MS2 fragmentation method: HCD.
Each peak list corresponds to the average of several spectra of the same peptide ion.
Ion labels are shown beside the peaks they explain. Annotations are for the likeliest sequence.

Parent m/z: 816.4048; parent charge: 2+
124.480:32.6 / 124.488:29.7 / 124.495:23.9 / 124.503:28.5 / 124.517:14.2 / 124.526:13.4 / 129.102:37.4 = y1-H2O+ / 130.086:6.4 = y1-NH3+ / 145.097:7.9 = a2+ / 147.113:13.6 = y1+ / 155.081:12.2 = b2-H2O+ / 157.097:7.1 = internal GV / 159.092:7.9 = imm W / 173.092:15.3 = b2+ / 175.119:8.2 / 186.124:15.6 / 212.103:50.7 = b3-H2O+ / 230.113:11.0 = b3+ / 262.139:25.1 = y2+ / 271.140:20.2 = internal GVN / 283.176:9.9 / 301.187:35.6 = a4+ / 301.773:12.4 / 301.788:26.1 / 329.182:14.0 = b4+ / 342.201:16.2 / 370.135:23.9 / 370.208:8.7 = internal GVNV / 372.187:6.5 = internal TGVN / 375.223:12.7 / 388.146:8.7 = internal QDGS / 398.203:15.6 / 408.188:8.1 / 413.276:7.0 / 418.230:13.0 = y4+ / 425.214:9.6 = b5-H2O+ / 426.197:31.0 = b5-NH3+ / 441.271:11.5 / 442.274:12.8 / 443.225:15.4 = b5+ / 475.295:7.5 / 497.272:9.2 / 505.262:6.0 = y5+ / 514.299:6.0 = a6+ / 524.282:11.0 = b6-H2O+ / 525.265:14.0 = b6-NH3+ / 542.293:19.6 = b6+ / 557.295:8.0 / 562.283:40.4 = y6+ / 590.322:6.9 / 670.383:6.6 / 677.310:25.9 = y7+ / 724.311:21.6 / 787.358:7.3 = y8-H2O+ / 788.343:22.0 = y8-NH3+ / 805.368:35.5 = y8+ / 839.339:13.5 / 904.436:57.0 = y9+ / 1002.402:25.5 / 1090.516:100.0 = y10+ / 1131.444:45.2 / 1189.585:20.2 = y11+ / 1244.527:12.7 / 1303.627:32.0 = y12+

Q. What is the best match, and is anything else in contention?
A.
1. ATGVNVWVQDGSGVDK 0.99

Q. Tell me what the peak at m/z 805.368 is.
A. That's y8+ at m/z 805.368, in other words the last 8 residues (QDGSGVDK), charge 1+.

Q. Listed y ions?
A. y1, y2, y4, y5, y6, y7, y8, y9, y10, y11 and y12.

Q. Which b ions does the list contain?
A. b2, b3, b4, b5 and b6.

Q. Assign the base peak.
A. You are looking at y10+ at m/z 1090.516, which corresponds to the last 10 residues (WVQDGSGVDK), charge 1+.